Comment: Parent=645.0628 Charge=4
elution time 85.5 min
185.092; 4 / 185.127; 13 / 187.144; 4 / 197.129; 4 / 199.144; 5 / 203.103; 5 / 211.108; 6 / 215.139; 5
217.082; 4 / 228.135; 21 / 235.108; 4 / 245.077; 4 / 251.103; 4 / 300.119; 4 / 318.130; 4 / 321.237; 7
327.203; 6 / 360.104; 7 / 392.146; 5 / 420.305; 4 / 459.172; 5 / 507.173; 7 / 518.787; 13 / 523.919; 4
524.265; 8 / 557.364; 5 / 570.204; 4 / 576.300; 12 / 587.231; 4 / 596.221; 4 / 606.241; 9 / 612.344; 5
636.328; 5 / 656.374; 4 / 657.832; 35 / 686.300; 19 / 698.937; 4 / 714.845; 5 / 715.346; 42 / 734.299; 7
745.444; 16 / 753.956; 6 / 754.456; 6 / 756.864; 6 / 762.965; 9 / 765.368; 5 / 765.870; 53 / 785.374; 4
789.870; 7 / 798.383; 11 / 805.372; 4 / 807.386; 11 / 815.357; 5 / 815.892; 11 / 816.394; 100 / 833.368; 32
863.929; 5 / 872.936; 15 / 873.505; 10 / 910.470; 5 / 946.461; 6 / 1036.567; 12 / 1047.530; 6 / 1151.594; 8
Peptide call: VQVDDEFITTDYDYQTSHVK[+8.0142]R[+10.0083]
Est. probability: 99%
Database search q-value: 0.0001
Source protein: Inositol-3-phosphate synthase (Inos, O97477)
Protein positions: 16-36
Protein's organism: Drosophila melanogaster
Precursor neutral mass: 2576.222 Da
Order not fixed by the main ion series: V1-Q2, D4-E6, T16-S17
Ion assignments: 185.127 [y1], 321.237 [y2], 420.305 [y3], 557.364 [y4], 745.444 [y6], 873.505 [y7], 1036.567 [y8], 518.787 [y8(2+)], 1151.594 [y9], 576.300 [y9(2+)], 657.832 [y10(2+)], 715.346 [y11(2+)], 765.870 [y12(2+)], 816.394 [y13(2+)], 872.936 [y14(2+)], 228.135 [b2], 327.203 [b3], 686.300 [b6], 833.368 [b7], 946.461 [b8], 756.864 [y12-H2O(2+)], 807.386 [y13-H2O(2+)], 863.929 [y14-H2O(2+)], 211.108 [b2-NH3], 815.357 [b7-H2O], 805.372 [a7], 185.092 [int. TT-H2O], 187.144 [int. IT-CO], 197.129 [int. IT-H2O], 203.103 [int. TT], 215.139 [int. IT], 217.082 [int. TD], 245.077 [int. DE], 300.119 [int. TTD-H2O], 318.130 [int. TTD], 360.104 [int. DDE], 392.146 [int. DEF], 459.172 [int. VDDE], 507.173 [int. DDEF]

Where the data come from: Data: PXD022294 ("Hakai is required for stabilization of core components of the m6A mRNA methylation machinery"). Sample species: Drosophila melanogaster. Experimental condition: strain: S2R+; material: cells; silac mix: Hakai knockdown (heavy) vs lacZ control knockdown (light), forward. Digestion of the proteins employed trypsin. The peptide ions were fragmented by HCD; the mass spectrometer was Q Exactive Plus.